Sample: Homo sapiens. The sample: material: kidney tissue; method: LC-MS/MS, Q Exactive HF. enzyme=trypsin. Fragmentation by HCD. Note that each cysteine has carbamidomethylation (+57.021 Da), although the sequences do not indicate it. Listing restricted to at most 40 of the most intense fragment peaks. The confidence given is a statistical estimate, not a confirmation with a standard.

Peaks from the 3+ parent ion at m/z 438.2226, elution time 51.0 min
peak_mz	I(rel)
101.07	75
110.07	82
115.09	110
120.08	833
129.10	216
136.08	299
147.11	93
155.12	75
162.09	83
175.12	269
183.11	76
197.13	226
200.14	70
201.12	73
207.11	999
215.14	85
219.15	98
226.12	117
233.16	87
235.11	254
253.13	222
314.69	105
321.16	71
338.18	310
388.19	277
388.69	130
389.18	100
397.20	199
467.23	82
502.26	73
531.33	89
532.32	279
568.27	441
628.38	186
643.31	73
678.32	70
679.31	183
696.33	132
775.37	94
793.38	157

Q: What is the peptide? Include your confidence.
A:
1) SFLTAPQTEYR (secure)

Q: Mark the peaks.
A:
101.07 → Imm-Q
120.08 → Imm-F
136.08 → Imm-Y
175.12 → y1
197.13 → internal-LT-H2O
207.11 → a2
215.14 → internal-LT
226.12 → internal-PQ
235.11 → b2
321.16 → y2-NH3
338.18 → y2
388.19 → y6-H2O^2+
388.69 → y6-NH3^2+
397.20 → y6^2+
467.23 → y3
502.26 → b5-H2O
568.27 → y4
678.32 → y5-H2O
679.31 → y5-NH3
696.33 → y5
775.37 → y6-H2O
793.38 → y6

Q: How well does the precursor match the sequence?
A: 0.0 ppm, based on a calculated m/z of 438.2226.